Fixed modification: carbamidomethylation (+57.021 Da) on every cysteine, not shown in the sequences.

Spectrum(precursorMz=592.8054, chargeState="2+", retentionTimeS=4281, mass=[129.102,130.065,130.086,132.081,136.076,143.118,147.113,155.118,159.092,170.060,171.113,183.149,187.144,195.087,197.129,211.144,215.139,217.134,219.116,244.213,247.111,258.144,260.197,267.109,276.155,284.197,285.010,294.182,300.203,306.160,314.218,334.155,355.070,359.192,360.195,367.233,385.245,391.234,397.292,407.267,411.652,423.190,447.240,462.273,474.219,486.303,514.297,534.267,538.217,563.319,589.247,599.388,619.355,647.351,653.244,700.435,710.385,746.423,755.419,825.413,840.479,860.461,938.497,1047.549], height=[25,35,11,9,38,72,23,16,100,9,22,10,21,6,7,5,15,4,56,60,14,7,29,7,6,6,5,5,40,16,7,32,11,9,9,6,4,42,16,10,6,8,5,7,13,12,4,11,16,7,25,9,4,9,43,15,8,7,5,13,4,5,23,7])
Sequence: M[Oxidation]VLDFTAPFK (0.99)
Calculated mass: 1183.5947 Da
Mass error: +1.3 ppm
Explained intensity: 22%
Cleavages seen: 8 of 9
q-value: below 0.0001
Measured neutral mass: 1183.596 Da
Peak assignments: 147.113 y1 | 294.182 y2 | 391.234 y3 | 462.273 y4 | 563.319 y5 | 710.385 y6 | 825.413 y7 | 938.497 y8 | 247.111 b2 | 360.195 b3 | 129.102 y1-H2O | 130.086 y1-NH3 | 219.116 a2

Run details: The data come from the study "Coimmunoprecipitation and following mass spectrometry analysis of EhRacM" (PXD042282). Taxonomy: Entamoeba histolytica HM-1:IMSS. Digest: trypsin. MS instrument: Orbitrap Fusion Lumos.